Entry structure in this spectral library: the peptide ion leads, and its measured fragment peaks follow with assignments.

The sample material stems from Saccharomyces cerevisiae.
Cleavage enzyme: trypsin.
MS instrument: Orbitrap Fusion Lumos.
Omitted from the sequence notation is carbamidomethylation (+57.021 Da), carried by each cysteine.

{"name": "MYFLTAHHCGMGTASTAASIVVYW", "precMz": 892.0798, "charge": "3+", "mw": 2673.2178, "peaks": [[171.113, 982], [173.128, 642], [175.119, 1925], [178.271, 2407], [178.276, 6680], [185.165, 746], [188.071, 4961], [205.097, 4539, "y1"], [210.025, 704], [235.144, 877], [240.159, 737], [267.116, 1364, "a2"], [303.177, 1452], [368.161, 5049, "y2"], [442.180, 807, "b3"], [659.312, 1275], [718.812, 665], [736.821, 737], [754.315, 1138, "b13^2+"], [781.332, 1106], [789.836, 1304, "b14^2+"], [821.381, 879], [824.347, 2602, "b15-18^2+"], [833.353, 1722, "b15^2+"], [859.394, 1754], [862.445, 660], [865.868, 1357], [866.367, 2195], [874.871, 3056, "b16-18^2+"], [883.876, 1174, "b16^2+"], [884.378, 1533, "b16^2+ iso1"], [901.384, 750], [908.444, 674], [910.389, 1200, "b17-18^2+"], [910.891, 3340], [919.395, 2537, "b17^2+"], [954.914, 3963, "b18^2+"], [971.916, 987], [973.572, 648], [980.415, 792], [989.424, 9999, "b19-18^2+"], [992.483, 794], [998.430, 3733, "b19^2+"], [1001.462, 808, "b8"], [1013.981, 700], [1023.557, 969], [1024.981, 1280], [1045.966, 1808, "b20-18^2+"], [1046.468, 2615, "b20-18^2+ iso1"], [1049.531, 1108], [1104.506, 1479, "b21^2+"], [1114.049, 1058], [1146.546, 1365], [1170.588, 850], [1252.621, 713], [1277.626, 1057], [1349.565, 983, "b11"], [1472.637, 767], [1473.646, 1130], [1512.728, 697], [1528.661, 775], [1529.661, 927], [1536.932, 667], [1580.665, 661]]}
Certainty: 99%

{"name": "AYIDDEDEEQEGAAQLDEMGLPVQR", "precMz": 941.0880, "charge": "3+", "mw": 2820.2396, "peaks": [[175.119, 790, "y1"], [178.276, 1699], [200.103, 797, "internal AQ"], [207.113, 1096, "a2"], [229.118, 316, "internal ID"], [235.107, 1040, "b2"], [240.098, 313, "internal EQ-18"], [244.165, 307], [245.077, 523, "internal DE"], [258.108, 420, "internal EQ"], [286.151, 284, "y2-17"], [303.177, 562, "y2"], [328.161, 363, "internal GAAQ"], [348.192, 454, "b3"], [358.161, 395, "internal LDE"], [367.270, 1100], [395.265, 1304], [402.246, 283, "y3"], [475.131, 272, "internal DDED"], [482.272, 446, "y4-17"], [486.219, 283, "internal QLDE"], [499.299, 9999, "y4"], [532.272, 276], [542.334, 578], [578.245, 383, "b5"], [612.383, 1137, "y5"], [617.289, 365], [669.404, 5253, "y6"], [685.315, 256], [697.765, 411], [698.267, 482], [707.288, 624, "b6"], [733.283, 383], [800.445, 2159, "y7"], [818.400, 268], [822.314, 375, "b7"], [835.379, 271], [911.476, 295, "y8-18"], [929.487, 1885, "y8"], [951.358, 687, "b8"], [990.318, 255], [1035.495, 590], [1044.515, 4921, "y9"], [1080.401, 713, "b9"], [1135.629, 379], [1157.598, 2285, "y10"], [1182.564, 538], [1208.459, 788, "b10"], [1233.696, 268], [1251.148, 548], [1268.635, 431, "y11-17"], [1269.597, 823], [1285.657, 915, "y11"], [1337.502, 771, "b11"], [1340.633, 1163], [1356.695, 607, "y12"], [1394.524, 626, "b12"], [1430.553, 253], [1448.546, 262, "b13-17"], [1465.560, 680, "b13"], [1484.753, 498, "y14"], [1487.702, 2788], [1536.596, 419, "b14"], [1664.658, 307, "b15"]]}
Certainty: 99%

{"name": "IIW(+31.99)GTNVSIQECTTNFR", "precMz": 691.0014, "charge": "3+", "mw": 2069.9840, "peaks": [[173.128, 1032, "internal SI-28"], [175.119, 890, "y1"], [178.276, 829], [199.180, 2507, "a2"], [201.123, 374, "internal SI"], [227.175, 1238, "b2"], [241.082, 395], [242.150, 709, "internal IQ"], [258.108, 959, "internal QE"], [322.187, 1202, "y2"], [329.182, 366, "internal SIQ"], [377.146, 316, "internal W(+31.99)GT"], [386.205, 324], [399.682, 497, "y6^2+"], [401.112, 324], [434.714, 734], [436.230, 1420, "y3"], [443.227, 1860], [445.245, 949, "b3"], [452.232, 531], [456.152, 429], [491.188, 671, "internal W(+31.99)GTN"], [510.222, 346], [519.227, 2427, "y8-18^2+"], [519.277, 3432], [528.232, 324, "y8^2+"], [537.278, 2541, "y4"], [555.220, 331], [573.230, 427], [585.303, 398, "b5-18"], [590.257, 1035], [603.314, 440, "b5"], [638.326, 4050, "y5"], [642.252, 376], [659.278, 450], [672.335, 338], [689.336, 333], [699.346, 856, "b6-18"], [703.341, 583], [717.356, 2376, "b6"], [755.335, 337], [772.362, 619], [788.430, 330, "a7"], [792.891, 337], [798.356, 7597, "y6"], [816.425, 1921, "b7"], [866.426, 885], [868.422, 546], [885.446, 3681, "b8-18"], [903.457, 1444, "b8"], [909.388, 1119, "y7-18"], [922.968, 1139], [927.398, 9999, "y7"], [979.509, 332], [998.530, 686, "b9-18"], [1016.540, 331, "b9"], [1020.421, 466], [1037.446, 836, "y8-18"], [1038.432, 2783, "y8-17"], [1055.456, 8827, "y8"], [1133.505, 345], [1168.540, 1900, "y9"], [1238.549, 612, "y10-17"], [1255.572, 1865, "y10"]]}
Certainty: 90%